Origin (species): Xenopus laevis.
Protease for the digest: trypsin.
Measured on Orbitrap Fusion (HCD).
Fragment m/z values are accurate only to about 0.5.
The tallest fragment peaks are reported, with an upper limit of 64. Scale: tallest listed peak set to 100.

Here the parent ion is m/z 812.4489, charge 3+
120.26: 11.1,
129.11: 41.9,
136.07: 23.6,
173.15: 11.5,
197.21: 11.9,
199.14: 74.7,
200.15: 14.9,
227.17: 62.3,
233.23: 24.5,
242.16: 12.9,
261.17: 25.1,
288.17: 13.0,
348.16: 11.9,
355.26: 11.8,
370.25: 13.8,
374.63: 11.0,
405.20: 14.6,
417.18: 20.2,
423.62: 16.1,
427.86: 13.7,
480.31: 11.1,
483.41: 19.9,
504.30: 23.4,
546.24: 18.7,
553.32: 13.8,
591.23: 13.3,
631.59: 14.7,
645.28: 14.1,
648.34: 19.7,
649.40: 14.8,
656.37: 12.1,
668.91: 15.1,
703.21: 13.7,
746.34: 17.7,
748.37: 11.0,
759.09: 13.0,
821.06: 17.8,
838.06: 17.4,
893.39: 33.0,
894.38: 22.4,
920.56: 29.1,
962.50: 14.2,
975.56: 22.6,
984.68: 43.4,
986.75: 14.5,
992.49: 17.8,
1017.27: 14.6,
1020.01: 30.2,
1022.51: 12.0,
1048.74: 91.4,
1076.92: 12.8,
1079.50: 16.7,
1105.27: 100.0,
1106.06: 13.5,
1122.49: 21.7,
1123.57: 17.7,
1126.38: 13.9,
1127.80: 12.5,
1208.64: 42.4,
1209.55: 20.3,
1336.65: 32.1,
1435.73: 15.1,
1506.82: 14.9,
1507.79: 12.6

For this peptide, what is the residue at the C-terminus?
R, arginine.

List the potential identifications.
LLLGAGAVAYAVKESVFTVEGGQR
Estimated confidence: near certain, 99%
Also possible: nothing close

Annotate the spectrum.
136.07  imm(Y)
199.14  a2
227.17  b2
417.18  y4
546.24  y5
645.28  y6
668.91  y12^2
746.34  y7
748.37  b9-H2O
893.39  y8
894.38  y8 isotope
920.56  y17^2
975.56  y19-H2O^2 or y9-NH3
984.68  y19^2
992.49  y9
1020.01  y20^2
1048.74  y21^2
1079.50  y10
1105.27  y22^2
1208.64  y11
1209.55  y11 isotope
1336.65  y12
1435.73  y13
1506.82  y14
1507.79  y14 isotope

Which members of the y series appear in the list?
y4, y5, y6, y7, y8, y9, y10, y11, y12, y13, y14, y17, y19, y20, y21 and y22.